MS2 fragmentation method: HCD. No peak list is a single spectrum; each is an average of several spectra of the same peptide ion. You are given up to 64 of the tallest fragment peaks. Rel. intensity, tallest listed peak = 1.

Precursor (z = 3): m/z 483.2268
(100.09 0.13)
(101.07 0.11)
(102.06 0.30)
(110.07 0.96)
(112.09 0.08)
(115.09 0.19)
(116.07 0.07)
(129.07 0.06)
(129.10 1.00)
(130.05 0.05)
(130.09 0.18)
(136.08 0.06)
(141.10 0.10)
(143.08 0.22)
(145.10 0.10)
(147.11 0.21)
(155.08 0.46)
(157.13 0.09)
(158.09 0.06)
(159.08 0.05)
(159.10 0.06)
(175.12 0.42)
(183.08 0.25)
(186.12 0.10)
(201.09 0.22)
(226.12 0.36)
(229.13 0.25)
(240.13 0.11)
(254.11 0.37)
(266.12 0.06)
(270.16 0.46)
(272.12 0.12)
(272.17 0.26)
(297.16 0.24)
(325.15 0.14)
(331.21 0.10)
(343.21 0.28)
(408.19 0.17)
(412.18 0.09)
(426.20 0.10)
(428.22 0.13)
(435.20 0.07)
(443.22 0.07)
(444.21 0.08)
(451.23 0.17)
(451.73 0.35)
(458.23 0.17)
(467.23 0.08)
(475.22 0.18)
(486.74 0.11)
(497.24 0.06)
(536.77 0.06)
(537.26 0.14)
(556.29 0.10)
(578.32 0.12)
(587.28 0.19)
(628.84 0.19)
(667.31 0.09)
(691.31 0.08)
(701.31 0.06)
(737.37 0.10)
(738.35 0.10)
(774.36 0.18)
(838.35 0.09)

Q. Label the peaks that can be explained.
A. 102.06 -> a1; 112.09 -> immonium R-NH3; 158.09 -> y1-NH3; 175.12 -> y1; 183.08 -> b2-H2O; 201.09 -> b2; 254.11 -> b3-H2O; 272.12 -> b3; 272.17 -> y2; 325.15 -> b4-H2O; 343.21 -> y3; 426.20 -> b5-H2O; 444.21 -> b5; 458.23 -> y4; 587.28 -> y5; 701.31 -> b8

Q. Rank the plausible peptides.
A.
#1 EAAATAGEK[Dioxidation]EDAPR: secure, 99%